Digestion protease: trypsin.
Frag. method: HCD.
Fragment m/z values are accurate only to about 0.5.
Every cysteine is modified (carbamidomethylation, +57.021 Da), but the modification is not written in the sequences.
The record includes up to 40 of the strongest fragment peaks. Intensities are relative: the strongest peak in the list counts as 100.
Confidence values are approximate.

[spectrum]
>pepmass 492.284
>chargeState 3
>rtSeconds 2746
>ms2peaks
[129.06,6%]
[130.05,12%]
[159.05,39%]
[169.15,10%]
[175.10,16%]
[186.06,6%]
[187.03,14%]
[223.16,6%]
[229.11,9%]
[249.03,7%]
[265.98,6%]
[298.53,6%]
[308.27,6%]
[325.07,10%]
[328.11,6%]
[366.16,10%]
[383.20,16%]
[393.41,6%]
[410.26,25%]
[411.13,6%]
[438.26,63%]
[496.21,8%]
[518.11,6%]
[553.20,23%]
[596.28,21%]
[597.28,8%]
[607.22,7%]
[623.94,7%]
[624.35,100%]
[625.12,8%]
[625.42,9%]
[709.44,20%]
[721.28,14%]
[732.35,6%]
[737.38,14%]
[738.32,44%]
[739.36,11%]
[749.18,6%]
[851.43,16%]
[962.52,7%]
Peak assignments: 624.35 y6 or b5, 438.26 b4, 738.32 y7, 159.05 W immonium, 410.26 a4, 553.20 y5, 596.28 a5, 709.44 a6, 175.10 y1, 851.43 y8 or b7, 383.20 y3, 721.28 y7-NH3, 737.38 b6, 739.36 y7 13C, 366.16 y3-NH3, 325.07 b3, 229.11 y2-NH3, 496.21 y4, 962.52 b9-NH3, 129.06 a1
Putative IDs: {"RPAIWLNAGLHAR": 0.65, "RPAIWLNAGIHAR": 0.30}
These differ only by I and L, which have the same mass.